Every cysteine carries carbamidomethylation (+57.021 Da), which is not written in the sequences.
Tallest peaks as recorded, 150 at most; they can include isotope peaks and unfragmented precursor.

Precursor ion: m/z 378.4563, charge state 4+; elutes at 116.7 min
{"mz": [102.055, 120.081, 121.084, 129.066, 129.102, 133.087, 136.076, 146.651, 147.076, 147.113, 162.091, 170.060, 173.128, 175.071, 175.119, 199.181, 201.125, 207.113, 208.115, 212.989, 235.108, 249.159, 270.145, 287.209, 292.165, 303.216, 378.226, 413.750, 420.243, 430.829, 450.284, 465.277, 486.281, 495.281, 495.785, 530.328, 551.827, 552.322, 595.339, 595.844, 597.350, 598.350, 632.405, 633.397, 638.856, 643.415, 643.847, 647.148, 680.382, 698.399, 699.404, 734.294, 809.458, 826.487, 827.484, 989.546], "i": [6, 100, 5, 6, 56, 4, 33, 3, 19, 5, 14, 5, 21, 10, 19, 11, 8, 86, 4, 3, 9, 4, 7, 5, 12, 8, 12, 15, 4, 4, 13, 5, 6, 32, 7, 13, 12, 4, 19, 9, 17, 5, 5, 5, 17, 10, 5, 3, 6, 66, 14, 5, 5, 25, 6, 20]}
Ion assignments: imm. F (120.081) | a2 (207.113) | y5 (698.399) | imm. Y (136.076) | y7^2 (495.281) | y6 (826.487) | int(SL-CO) (173.128) | y9^2 (595.339) | int(SS-CO) (147.076) | y1 (175.119) | y10^2 (638.856) | y4 (597.350) | y6^2 (413.750) | y5 13C (699.404) | y3 (450.284) | y8^2 (551.827) | int(YK) (292.165) | int(SS) (175.071) | b2 (235.108) | y9^2 13C (595.844) | int(SL) (201.125) | y2 (303.216) | y7^2 13C (495.785) | y5-H2O (680.382) | y7-H2O^2 (486.281) | y6 13C (827.484) | imm. F 13C (121.084) | y4 13C (598.350) | a2 13C (208.115)
Potential peptides:
1. SFSSLYKTFFKR (99%)
PTMs: none
Calculated monoisotopic mass: 1509.7980 Da
Precursor mass error: -1.3 ppm
Bonds covered: 10 of 11
Taxon: Saccharomyces cerevisiae

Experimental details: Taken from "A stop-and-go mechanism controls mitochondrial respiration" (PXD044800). The sample was obtained from Saccharomyces cerevisiae. Protease for the digest: trypsin. Mass spectrometer used: Orbitrap Exploris 480.